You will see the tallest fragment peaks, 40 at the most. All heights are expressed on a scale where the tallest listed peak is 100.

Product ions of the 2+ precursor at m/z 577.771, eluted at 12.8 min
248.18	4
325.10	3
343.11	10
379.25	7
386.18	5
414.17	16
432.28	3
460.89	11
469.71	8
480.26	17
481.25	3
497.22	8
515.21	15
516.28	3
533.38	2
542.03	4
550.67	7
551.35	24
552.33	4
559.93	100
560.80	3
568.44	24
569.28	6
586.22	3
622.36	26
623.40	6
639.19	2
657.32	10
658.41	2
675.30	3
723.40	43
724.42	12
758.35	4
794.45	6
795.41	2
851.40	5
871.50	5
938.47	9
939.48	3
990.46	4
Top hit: ESSGATAATMTK
Match probability: 99%
Mods: none; Theoretical neutral mass: 1153.5285 Da; Intensity explained: 61%; Backbone bonds with an ion: 9 of 11; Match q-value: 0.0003; Order not fixed by the main ion series: E1-S2, T11-K12
Fragment annotation: y2 248.18; b4-H2O 343.11; y3 379.25; b5-H2O 414.17; b5 432.28; y10-H2O^2 460.89; y10^2 469.71; y4 480.26; y4 isotope 481.25; b6-H2O 515.21; b6-H2O isotope 516.28; y5 551.35; y5 isotope 552.33; b7-H2O 586.22; y6 622.36; y6 isotope 623.40; b8-H2O 657.32; b8-H2O isotope 658.41; b8 675.30; y7 723.40; y7 isotope 724.42; b9-H2O 758.35; y8 794.45; y8 isotope 795.41; y9 851.40; y10 938.47; y10 isotope 939.48; b11-H2O 990.46

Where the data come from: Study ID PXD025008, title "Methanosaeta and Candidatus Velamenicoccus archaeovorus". The peptides come from proteins digested with trypsin. Fragmentation was carried out by CID, with LTQ Orbitrap Velos as the instrument. Fragments were measured at unit resolution, so match them within 0.5 m/z.